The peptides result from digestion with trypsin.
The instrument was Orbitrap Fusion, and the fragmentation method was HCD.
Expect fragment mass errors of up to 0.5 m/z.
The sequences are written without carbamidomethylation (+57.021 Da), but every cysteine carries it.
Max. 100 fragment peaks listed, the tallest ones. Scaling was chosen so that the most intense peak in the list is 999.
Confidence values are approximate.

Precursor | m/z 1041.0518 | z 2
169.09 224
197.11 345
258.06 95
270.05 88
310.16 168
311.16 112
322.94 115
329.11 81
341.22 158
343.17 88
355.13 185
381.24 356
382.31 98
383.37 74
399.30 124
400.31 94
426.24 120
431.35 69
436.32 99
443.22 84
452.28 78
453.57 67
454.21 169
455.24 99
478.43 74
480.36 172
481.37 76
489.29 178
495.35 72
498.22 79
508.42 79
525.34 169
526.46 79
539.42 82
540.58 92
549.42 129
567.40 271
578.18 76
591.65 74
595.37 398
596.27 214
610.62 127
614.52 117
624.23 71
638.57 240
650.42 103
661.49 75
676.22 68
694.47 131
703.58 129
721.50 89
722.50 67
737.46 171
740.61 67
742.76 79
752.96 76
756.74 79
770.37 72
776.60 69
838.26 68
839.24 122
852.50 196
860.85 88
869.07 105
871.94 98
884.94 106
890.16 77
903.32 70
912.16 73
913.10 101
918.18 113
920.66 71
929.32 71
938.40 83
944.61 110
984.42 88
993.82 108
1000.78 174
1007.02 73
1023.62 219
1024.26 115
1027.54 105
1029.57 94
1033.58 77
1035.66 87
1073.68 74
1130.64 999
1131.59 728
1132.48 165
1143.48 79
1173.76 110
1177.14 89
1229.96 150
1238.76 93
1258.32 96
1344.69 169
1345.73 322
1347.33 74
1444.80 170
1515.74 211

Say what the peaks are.
489.29	y5
661.49	y7
1033.58	y11
1130.64	y12
1344.69	y14
258.06	b3
355.13	b4
454.21	b5
567.40	b6
737.46	b8
852.50	b9
436.32	b5-H2O
549.42	b6-H2O
426.24	a5
539.42	a6
1131.59	y12 isotope

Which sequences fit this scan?
SGIPVLAVDVPSGIDGDSGAVR
P(correct): 99%
Other possibilities: none

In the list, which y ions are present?
y5, y7, y11, y12 and y14.

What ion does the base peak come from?
Peak at m/z 1130.64, assigned y12: the last 12 residues (PSGIDGDSGAVR), charge 1+.

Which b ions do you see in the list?
b3, b4, b5, b6, b8 and b9.